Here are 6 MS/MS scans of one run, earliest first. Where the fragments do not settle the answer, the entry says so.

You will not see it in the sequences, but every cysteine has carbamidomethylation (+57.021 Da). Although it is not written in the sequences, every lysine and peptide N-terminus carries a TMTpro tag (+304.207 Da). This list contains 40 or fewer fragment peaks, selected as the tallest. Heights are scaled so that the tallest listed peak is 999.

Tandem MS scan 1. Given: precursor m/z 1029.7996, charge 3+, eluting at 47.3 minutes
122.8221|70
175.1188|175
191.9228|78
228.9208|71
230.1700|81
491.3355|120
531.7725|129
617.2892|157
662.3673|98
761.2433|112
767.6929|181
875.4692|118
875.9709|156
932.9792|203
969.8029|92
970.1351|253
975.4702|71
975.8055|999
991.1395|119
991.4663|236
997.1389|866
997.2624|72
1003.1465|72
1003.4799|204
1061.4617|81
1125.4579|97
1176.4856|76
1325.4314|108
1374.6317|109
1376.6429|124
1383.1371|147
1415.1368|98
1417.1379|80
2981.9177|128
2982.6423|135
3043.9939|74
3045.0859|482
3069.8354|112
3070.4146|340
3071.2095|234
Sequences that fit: {"ELDREDKAS(ph)DDEMM(ox)TPESER": 0.45, "ELDREDKAS(ph)DDEM(ox)MTPESER": 0.40}
Source protein: Zinc finger and BTB domain-containing protein 18 (Zbtb18, Q9WUK6)
Ion assignments (best match): 175.1188 -> y1, 531.7725 -> b6²⁺, 617.2892 -> y5, 662.3673 -> b3, 875.4692 -> b10-H3PO4²⁺, 875.9709 -> b10-H3PO4²⁺+i, 932.9792 -> b11-H3PO4²⁺, 997.1389 -> precursor-H3PO4³⁺, 1061.4617 -> y9-CH4SO, 1125.4579 -> y9, 1176.4856 -> y10-CH4SO

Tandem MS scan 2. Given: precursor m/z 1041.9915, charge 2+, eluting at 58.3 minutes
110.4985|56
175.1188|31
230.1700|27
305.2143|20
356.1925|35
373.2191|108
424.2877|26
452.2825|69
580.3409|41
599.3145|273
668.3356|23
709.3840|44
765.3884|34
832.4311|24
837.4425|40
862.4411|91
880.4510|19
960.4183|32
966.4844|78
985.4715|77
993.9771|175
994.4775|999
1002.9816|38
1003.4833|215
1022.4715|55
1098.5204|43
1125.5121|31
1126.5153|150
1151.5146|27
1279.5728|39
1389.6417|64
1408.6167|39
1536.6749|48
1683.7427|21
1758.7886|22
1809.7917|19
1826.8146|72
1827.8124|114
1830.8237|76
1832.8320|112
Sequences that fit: {"LES(ph)TLT(ph)GLEQSRER": 0.25, "LES(ph)T(ph)LTGLEQSRER": 0.15, "LES(ph)TLTGLEQS(ph)RER": 0.15, "LEST(ph)LT(ph)GLEQSRER": 0.15, "other": 0.30}
Ion assignments (best match): 175.1188 -> y1, 305.2143 -> tag ion, 1279.5728 -> b8, 1408.6167 -> b9, 1536.6749 -> b10

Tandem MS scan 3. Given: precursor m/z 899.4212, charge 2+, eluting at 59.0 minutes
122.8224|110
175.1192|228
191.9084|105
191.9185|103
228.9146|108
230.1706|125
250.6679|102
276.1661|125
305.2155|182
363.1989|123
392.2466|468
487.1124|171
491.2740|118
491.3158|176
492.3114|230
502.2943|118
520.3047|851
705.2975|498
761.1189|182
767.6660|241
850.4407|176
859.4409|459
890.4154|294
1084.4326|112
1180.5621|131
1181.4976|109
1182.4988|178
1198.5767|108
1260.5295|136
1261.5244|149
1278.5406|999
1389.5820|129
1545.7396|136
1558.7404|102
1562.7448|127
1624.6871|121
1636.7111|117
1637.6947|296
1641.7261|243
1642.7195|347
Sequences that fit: {"SQPPYTDY(ph)VSTR": 0.95}
Molecular formula: C70[13C]7H118N17[15N]2O28P; Source protein: Serine/threonine-protein kinase MAK (Mak, Q04859)
Ion assignments: 175.1192 -> y1, 276.1661 -> y2, 305.2155 -> tag ion, 363.1989 -> y3, 392.2466 -> b1, 492.3114 -> a2, 502.2943 -> b2-H2O, 520.3047 -> b2, 705.2975 -> y5, 850.4407 -> precursor-H3PO4²⁺, 890.4154 -> precursor-H2O²⁺, 1084.4326 -> y8, 1181.4976 -> y9, 1260.5295 -> y10-H2O, 1261.5244 -> y10-NH3, 1278.5406 -> y10, 1389.5820 -> y11-NH3

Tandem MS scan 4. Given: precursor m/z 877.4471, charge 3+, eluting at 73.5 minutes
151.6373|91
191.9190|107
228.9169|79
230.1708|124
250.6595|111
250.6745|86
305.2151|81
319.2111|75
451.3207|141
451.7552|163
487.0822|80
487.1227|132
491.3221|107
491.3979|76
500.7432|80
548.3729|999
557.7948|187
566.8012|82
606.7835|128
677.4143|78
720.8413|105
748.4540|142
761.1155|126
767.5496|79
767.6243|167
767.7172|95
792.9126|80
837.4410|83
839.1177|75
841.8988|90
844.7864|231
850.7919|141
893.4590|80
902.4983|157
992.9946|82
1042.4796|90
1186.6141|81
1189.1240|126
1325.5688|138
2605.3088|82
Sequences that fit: {"EQTRT(ph)PDEVLEAEAEPK": 0.90, "EQT(ph)RTPDEVLEAEAEPK": 0.05}
Molecular formula: C97[13C]14H183N24[15N]4O42P; Source protein: Eukaryotic translation initiation factor 4 gamma 3 (Eif4g3, Q80XI3)
Ion assignments (best match): 305.2151 -> tag ion, 451.3207 -> y1, 451.7552 -> b5-H3PO4²⁺, 500.7432 -> b5²⁺, 548.3729 -> y2, 557.7948 -> b7-H3PO4²⁺, 606.7835 -> b7²⁺, 677.4143 -> y3, 720.8413 -> b9²⁺, 748.4540 -> y4, 792.9126 -> b11-H3PO4²⁺, 841.8988 -> b11²⁺, 844.7864 -> precursor-H3PO4³⁺, 902.4983 -> b5-H3PO4, 992.9946 -> b15-H3PO4²⁺

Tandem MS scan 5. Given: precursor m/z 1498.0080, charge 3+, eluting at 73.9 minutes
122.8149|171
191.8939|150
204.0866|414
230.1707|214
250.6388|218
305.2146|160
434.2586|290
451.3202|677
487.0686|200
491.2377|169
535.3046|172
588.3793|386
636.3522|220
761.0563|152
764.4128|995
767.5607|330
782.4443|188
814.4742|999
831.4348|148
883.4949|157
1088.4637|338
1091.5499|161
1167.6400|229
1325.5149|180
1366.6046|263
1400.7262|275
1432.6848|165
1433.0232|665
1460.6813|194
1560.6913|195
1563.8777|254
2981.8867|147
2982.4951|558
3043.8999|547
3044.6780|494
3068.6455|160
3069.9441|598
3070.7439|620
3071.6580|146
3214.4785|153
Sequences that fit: {"ETTQPETCDGHGCETVS(ph)PSNSATPVSLGVQS(ph)PEHK": 0.55, "ETTQPETCDGHGCETVSPSNSAT(ph)PVSLGVQS(ph)PEHK": 0.15, "ETTQPETCDGHGCET(ph)VSPSNSATPVSLGVQS(ph)PEHK": 0.10, "other": 0.20}
Ion assignments (best match): 305.2146 -> tag ion, 434.2586 -> b1, 451.3202 -> y1, 491.2377 -> y5²⁺, 535.3046 -> b2, 588.3793 -> y2, 636.3522 -> b3, 764.4128 -> b4, 782.4443 -> y12-H3PO4²⁺, 814.4742 -> y4, 831.4348 -> y12²⁺, 883.4949 -> y5-H3PO4, 1088.4637 -> b17-H3PO4²⁺, 1091.5499 -> b7, 1167.6400 -> y8-H3PO4, 1366.6046 -> b9, 1560.6913 -> b11, 1563.8777 -> y12-H3PO4

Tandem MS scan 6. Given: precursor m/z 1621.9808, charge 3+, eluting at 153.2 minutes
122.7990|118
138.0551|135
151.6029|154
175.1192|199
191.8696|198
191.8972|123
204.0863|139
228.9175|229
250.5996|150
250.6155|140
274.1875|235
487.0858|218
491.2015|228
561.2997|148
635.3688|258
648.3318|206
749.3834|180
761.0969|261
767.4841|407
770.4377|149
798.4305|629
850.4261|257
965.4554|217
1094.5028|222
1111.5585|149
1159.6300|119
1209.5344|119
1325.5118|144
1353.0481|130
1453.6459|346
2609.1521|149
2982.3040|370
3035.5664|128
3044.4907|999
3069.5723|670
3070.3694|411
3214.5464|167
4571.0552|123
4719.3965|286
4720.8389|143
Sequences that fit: {"TQTYPTDWS(ph)DDESNNPFSSTDANGDS(ph)NPFDEDTTSGTEVR": 0.15, "TQTYPTDWS(ph)DDESNNPFSS(ph)TDANGDSNPFDEDTTSGTEVR": 0.10, "TQTYPTDWS(ph)DDESNNPFS(ph)STDANGDSNPFDEDTTSGTEVR": 0.10, "TQTYPTDWS(ph)DDES(ph)NNPFSSTDANGDSNPFDEDTTSGTEVR": 0.10, "other": 0.55}
Ion assignments (best match): 175.1192 -> y1, 274.1875 -> y2, 561.2997 -> y5, 635.3688 -> b3, 648.3318 -> y6, 749.3834 -> y7, 770.4377 -> a4, 798.4305 -> b4, 850.4261 -> y8, 965.4554 -> y9, 1094.5028 -> y10, 1111.5585 -> b7, 1209.5344 -> y11, 1453.6459 -> y13

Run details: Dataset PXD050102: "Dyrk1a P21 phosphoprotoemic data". Biological source: Mus musculus. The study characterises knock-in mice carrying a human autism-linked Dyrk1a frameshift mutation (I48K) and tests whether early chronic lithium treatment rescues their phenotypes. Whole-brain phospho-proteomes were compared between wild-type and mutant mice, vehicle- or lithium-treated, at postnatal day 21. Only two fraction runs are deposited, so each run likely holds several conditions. Whole brains snap-frozen, trypsin-digested, fractionated by solid-phase extraction; phosphopeptides enriched by site-specific antibody immunoaffinity (protein A beads); LC-MS/MS on Orbitrap Fusion. Recorded for this sample: material: whole brain; time: postnatal day 21; extract: phosphopeptide immunoaffinity enrichment. The peptides result from digestion with trypsin. Acquisition details: instrument Orbitrap Fusion, fragmentation HCD.